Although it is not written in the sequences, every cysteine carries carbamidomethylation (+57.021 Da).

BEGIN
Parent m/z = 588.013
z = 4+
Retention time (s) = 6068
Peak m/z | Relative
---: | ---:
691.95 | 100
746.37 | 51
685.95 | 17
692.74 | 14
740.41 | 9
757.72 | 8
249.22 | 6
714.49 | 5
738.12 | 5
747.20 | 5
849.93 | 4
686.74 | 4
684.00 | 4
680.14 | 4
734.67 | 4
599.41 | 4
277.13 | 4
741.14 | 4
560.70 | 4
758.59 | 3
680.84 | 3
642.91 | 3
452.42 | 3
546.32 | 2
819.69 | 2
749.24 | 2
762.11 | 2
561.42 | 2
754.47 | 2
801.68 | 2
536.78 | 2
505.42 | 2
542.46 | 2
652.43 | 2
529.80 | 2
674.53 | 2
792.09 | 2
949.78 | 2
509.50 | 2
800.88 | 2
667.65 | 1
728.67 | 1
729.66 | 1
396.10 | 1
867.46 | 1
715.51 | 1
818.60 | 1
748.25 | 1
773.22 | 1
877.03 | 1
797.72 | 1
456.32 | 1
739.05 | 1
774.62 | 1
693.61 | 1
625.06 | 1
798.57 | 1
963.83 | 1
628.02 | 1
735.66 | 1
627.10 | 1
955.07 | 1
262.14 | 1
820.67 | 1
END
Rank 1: IYFNNPSFLMQNQDFFASK with a calcium ion in place of two protons (+37.947 Da); the site is not settled [0.40]; alternatively other [0.60]
Peak annotations: 249.22: a2, 277.13: b2, 452.42: y4, 599.41: y5, 684.00: y11++, 757.72: y12++

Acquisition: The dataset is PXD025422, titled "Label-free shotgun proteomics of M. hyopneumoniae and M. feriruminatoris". The study covers Mesomycoplasma hyopneumoniae 232 and Mycoplasma feriruminatoris. Experimental condition: strain: 232; material: cells; medium: Hayflick medium without glucose with 0.5% sodium pyruvate; time: 48 h growth. Enzymatic digestion was performed using trypsin. The spectra come from LTQ Orbitrap Velos, and fragmentation was by CID. Fragments were measured at unit resolution, so match them within 0.5 m/z.